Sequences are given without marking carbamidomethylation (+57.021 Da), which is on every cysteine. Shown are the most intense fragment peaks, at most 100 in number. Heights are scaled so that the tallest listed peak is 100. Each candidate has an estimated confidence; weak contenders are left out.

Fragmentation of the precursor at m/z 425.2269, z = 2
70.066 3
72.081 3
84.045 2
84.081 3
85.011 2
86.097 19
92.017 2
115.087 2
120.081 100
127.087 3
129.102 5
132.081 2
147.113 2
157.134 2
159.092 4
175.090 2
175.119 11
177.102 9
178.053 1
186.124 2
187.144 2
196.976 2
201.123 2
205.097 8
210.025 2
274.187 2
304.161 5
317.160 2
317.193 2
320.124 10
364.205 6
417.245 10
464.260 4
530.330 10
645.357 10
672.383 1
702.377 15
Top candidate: FGDLLER, very high, 99%
Share of listed intensity explained: 77%; Bond coverage: 6 of 6; Source protein: Heme oxygenase PigA (pigA, G3XCZ8); Measured neutral mass: 848.439 Da; Residues the ladder does not order: none
Peak annotations: 175.119 [y1]; 304.161 [y2]; 417.245 [y3]; 530.330 [y4]; 645.357 [y5]; 702.377 [y6]; 205.097 [b2]; 320.124 [b3]; 177.102 [a2]; 84.045 [imm E-18]; 86.097 [imm L/I]; 120.081 [imm F]

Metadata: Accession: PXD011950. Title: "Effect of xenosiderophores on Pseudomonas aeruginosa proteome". Derived from Pseudomonas aeruginosa PAO1. Conditions of this sample: strain: PAO1; material: cell lysate; medium: iron-starvation medium. The digestion used trypsin. For these measurements the instrument was Q Exactive.